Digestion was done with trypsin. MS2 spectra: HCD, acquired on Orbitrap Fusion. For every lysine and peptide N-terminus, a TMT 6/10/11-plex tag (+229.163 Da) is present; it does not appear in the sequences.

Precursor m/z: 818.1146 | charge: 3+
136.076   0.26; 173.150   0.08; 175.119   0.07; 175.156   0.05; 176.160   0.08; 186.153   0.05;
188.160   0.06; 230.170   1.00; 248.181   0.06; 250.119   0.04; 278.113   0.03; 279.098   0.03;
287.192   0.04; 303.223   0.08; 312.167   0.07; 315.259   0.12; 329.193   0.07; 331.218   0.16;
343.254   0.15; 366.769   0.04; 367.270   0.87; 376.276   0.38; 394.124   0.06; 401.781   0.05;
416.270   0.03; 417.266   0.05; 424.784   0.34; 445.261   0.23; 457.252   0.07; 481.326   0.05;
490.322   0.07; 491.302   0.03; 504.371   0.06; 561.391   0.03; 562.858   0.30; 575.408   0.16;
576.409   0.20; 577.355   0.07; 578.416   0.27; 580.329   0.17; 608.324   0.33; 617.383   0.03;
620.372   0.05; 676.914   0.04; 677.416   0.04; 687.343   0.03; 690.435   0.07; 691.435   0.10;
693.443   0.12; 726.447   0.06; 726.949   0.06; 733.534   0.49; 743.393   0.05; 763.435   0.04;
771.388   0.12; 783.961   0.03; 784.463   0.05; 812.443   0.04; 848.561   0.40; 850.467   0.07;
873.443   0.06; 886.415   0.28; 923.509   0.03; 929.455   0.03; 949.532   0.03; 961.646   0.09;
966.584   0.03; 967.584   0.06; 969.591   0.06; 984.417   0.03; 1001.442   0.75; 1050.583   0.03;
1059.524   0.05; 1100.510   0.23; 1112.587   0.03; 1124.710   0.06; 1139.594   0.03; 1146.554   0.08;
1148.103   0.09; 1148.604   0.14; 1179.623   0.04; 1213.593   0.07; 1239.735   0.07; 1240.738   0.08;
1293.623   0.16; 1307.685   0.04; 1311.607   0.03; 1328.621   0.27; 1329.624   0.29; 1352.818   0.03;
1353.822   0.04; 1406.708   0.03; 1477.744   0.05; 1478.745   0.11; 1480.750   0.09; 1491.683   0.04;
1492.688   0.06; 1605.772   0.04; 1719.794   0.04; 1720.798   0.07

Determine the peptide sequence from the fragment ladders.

Precursor (3+) at m/z 818.1146: neutral mass 2451.322 Da.

y ions, from the C-terminus, starting at water plus a proton (19.018):
y1 376.276: +357.258 = K(+229.16)
y2 733.534: +357.258 = K(+229.16)
y3 848.561: +115.027 = D
y4 961.646: +113.085 = L/I
y5 1124.710: +163.064 = Y
y6 1239.735: +115.025 = D
y7 1352.818: +113.083 = L/I
Subtracting the last y ion from MH+: 1099.51 = a gap, not read here

The b ladder begins at 1.007 (a proton) and is read from the N-terminus:
b1 331.218: +330.211 = T with the terminal +229.16
b2 445.261: +114.043 = N
b3 608.324: +163.063 = Y
b4 771.388: +163.064 = Y
b5 886.415: +115.027 = D
b6 1001.442: +115.027 = D
b7 1100.510: +99.068 = V
b8 1213.593: +113.083 = L/I
b9 1328.621: +115.028 = D
b10 1491.683: +163.062 = Y
b12 1719.794: +228.111 = a gap (could be D + L/I, or E + V, or M + P, in either order)
Subtract the last b ion from the whole peptide (MH+, less water): 714.52 = possibly K(+229.16) + K(+229.16)

The peptide in the match is TNYYDDVIDYIDKK, at 2451.314 Da by calculation. Note that the steps do not separate L from I.

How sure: 99%
What each peak is: tag ion 230.170; y2++ 367.270; b6 1001.442; y2 733.534; y3 848.561; y1 376.276; y3++ 424.784; b3 608.324; y5++ 562.858; b9 M+1 1329.624; b5 886.415; b9 1328.621; imm. Y 136.076; b2 445.261; b7 1100.510; a3 580.329; b1 331.218; b4 771.388; y4 961.646; a1 303.223; y6 M+1 1240.738; b12 M+1 1720.798; b8 1213.593; y6 1239.735; y5 1124.710; y8++ M+1 726.949; internal YDD 394.124; b10 M+1 1492.688; y8++ 726.447; a4 743.393; y9++ M+1 784.463; y6++ 620.372; y4++ 481.326; a2 417.266; b12 1719.794; y7++ M+1 677.416; internal NY-CO 250.119; b10 1491.683; precursor-NH3+++ 812.443; y7++ 676.914; y7 M+1 1353.822; b6-NH3 984.417; y9++ 783.961; internal YD 279.098; internal NY 278.113; y7 1352.818; y3-NH3++ 416.270